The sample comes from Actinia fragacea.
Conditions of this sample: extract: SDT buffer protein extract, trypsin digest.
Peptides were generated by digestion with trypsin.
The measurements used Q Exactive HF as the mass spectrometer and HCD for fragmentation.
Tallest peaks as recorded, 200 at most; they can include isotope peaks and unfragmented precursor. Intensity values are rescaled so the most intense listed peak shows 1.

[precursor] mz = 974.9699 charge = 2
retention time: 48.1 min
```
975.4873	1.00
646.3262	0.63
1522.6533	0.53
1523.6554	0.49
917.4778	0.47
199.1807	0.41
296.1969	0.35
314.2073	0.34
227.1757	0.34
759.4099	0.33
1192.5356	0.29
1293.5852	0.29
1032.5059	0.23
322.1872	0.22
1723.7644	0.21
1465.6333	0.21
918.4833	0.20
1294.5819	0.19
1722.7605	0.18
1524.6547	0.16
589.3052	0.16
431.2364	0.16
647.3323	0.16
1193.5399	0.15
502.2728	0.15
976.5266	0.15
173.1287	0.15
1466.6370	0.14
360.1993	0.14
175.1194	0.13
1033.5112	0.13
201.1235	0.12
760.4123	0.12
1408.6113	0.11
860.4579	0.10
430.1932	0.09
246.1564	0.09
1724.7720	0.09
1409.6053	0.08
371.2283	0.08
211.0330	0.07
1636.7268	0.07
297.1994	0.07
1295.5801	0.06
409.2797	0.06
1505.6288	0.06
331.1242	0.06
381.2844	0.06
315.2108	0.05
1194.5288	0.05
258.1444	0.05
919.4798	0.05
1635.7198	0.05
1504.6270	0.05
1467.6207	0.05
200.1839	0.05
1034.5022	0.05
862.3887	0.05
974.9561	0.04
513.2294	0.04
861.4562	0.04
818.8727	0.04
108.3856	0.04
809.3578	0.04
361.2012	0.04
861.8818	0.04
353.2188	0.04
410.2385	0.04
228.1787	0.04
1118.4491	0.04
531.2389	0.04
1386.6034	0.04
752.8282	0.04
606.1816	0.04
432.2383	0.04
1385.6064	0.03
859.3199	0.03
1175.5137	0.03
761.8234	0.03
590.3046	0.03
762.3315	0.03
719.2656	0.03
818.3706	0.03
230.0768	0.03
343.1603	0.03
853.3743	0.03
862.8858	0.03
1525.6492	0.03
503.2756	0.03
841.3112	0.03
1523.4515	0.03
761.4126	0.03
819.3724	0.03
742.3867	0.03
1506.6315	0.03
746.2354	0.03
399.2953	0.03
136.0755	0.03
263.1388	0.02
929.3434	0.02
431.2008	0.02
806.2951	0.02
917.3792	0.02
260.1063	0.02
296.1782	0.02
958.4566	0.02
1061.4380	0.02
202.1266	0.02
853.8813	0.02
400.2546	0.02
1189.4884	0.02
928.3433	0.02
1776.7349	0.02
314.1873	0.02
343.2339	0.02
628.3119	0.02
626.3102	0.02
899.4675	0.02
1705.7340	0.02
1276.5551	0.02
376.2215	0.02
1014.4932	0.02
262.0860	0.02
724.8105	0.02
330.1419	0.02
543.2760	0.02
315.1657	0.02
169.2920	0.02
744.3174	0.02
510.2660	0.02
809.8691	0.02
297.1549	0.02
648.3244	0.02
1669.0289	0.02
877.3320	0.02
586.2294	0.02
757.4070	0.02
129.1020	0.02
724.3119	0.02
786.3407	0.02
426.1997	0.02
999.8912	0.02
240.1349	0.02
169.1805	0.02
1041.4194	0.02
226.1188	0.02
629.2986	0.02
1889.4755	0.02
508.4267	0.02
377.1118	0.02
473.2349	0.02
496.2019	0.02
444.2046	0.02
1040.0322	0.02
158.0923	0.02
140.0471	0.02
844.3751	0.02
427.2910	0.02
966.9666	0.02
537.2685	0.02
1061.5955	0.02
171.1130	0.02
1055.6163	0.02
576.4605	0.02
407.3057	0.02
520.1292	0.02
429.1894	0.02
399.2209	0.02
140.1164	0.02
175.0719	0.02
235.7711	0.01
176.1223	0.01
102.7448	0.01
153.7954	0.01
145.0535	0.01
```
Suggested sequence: LISLGGDTC[+57.0215]DGTLGSAANAR (confidence 99%)
Modified residues: carbamidomethylation on C9
Theoretical neutral mass: 1947.9320 Da
Mass error: -3.5 ppm
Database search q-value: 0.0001
Protein match: chitinase (LOC116287430, A0A6P8H3E3)
Measured neutral mass: 1947.925 Da
Peaks accounted for:
ion	m/z
y7+	646.3262
y16+	1522.6533
y16+ 13C	1523.6554
y10+	917.4778
a2+	199.1807
b3-H2O+	296.1969
b3+	314.2073
b2+	227.1757
y8+	759.4099
y12+	1192.5356
y13+	1293.5852
y11+	1032.5059
y18+ 13C	1723.7644
y15+	1465.6333
y10+ 13C	918.4833
y13+ 13C	1294.5819
y18+	1722.7605
y16+ 13C2	1524.6547
y6+	589.3052
y4+	431.2364
y7+ 13C	647.3323
y12+ 13C	1193.5399
y5+	502.2728
internal IS-CO	173.1287
y15+ 13C	1466.6370
y3+	360.1993
y1+	175.1194
y11+ 13C	1033.5112
internal IS	201.1235
y8+ 13C	760.4123
y14+	1408.6113
y9+	860.4579
y2+	246.1564
y18+ 13C2	1724.7720
y14+ 13C	1409.6053
internal ISLG	371.2283
b3-H2O+ 13C	297.1994
y13+ 13C2	1295.5801
b4-H2O+	409.2797
y16-NH3+	1505.6288
internal GGDT	331.1242
b3+ 13C	315.2108
internal SLG	258.1444
y10+ 13C2	919.4798
a2+ 13C	200.1839
y18++ 13C	862.3887
y9+ 13C	861.4562
y17++ 13C	818.8727
y3+ 13C	361.2012
y18++	861.8818
b2+ 13C	228.1787
y16-H2O++	752.8282
y4+ 13C	432.2383
y12-NH3+	1175.5137
y16++	761.8234
y6+ 13C	590.3046
y16++ 13C	762.3315
y17++	818.3706
internal GGD	230.0768
internal LGGD	343.1603
y18-NH3++	853.3743
y18++ 13C2	862.8858
y16+ 13C3	1525.6492
y5+ 13C	503.2756
y8+ 13C2	761.4126
y17++ 13C2	819.3724
y8-NH3+	742.3867
y16-NH3+ 13C	1506.6315
a4+	399.2953
internal IS 13C	202.1266
y18-NH3++ 13C	853.8813
y7-H2O+	628.3119
y10-H2O+	899.4675
y18-NH3+	1705.7340
y13-NH3+	1276.5551
y11-H2O+	1014.4932
internal TC[+57.0215]	262.0860
y15-NH3++	724.8105
internal SLGG	315.1657
b8+	757.4070
y15-H2O++	724.3119
internal SLG-H2O	240.1349
y7-NH3+	629.2986
internal DTC[+57.0215]	377.1118
y1-NH3+	158.0923
b4+	427.2910
internal LG	171.1130
y1+ 13C	176.1223